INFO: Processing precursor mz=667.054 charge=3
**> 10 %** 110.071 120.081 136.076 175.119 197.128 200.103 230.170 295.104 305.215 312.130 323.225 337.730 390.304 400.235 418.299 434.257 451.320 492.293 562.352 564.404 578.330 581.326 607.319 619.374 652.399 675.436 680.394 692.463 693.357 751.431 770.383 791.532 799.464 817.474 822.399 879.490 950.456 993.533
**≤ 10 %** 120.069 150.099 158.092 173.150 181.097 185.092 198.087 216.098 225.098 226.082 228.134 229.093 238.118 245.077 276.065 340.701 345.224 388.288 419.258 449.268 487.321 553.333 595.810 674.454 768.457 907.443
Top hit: [TMTpro]-EFVAQNNTVQIK[TMTpro] - very high, 99%
Calculated monoisotopic mass: 1998.1395 Da
Bond coverage: 10 of 11
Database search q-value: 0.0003
Source protein: Protein VAC14 homolog (VAC14, Q08AM6)
Protein positions: 39-50
Protein's organism: Homo sapiens
Ions assigned: 680.394 [b3]; 451.320 [y1]; 581.326 [b2]; 751.431 [b4]; 564.404 [y2]; 305.215 [tag ion]; 434.257 [b1]; 879.490 [b5]; 692.463 [y3]; 675.436 [y3-NH3]; 120.081 [imm(F)]; 652.399 [a3]; 791.532 [y4]; 993.533 [b6]; 200.103 [int. AQ]; 553.333 [a2]; 198.087 [int. NT-H2O]; 229.093 [int. NN]; 674.454 [y3-H2O]; 216.098 [int. NT]; 228.134 [int. VQ]

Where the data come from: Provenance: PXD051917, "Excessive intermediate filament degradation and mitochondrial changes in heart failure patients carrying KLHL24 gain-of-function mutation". Species sampled: Homo sapiens. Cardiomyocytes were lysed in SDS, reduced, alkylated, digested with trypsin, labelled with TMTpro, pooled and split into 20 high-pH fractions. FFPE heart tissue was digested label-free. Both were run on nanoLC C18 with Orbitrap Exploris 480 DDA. Proteolytic enzyme: trypsin. Instrument used: Orbitrap Exploris 480. Fragmentation used: HCD.